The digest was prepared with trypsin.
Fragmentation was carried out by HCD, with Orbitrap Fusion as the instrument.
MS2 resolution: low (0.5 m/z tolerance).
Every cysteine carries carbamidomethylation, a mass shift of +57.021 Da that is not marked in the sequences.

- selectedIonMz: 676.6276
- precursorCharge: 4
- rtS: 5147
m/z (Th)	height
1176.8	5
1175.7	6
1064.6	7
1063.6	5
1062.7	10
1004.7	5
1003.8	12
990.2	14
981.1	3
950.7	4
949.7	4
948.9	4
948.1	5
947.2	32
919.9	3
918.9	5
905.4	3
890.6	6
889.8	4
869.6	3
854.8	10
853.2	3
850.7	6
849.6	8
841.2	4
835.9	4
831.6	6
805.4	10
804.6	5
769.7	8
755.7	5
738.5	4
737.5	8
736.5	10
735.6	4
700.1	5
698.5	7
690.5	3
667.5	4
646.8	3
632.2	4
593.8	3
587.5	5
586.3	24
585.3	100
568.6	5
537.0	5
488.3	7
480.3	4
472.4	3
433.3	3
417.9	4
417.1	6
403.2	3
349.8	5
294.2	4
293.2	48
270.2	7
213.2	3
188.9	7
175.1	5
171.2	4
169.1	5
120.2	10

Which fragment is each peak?
y1 +R: 175.1
y3 +IE: 417.1
y4 +A: 488.3
y5 +P: 585.3
y5++: 293.2
y6 +I: 698.5
b4: 433.3
b8: 831.6
b14++: 769.7
b15++ +A: 805.4
b16++ +V: 854.8
b19++ +AGG: 947.2
b20++ +I: 1003.8
imm(F): 120.2
y5 isotope: 586.3

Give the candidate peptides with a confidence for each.
FGLDDAVLIKDNHVAVAGGIIPAIER (very high, 99%)

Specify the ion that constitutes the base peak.
That peak, m/z 585.3, is y5: the last 5 residues (PAIER), charge 1+.

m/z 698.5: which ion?
The signal at m/z 698.5 is annotated y6: the last 6 residues (IPAIER), charge 1+.

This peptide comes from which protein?
Probable nicotinate-nucleotide pyrophosphorylase [carboxylating] (KEC54_14915, A0AAX3WCG0), residues 165 to 190 (shared; other genes: 2).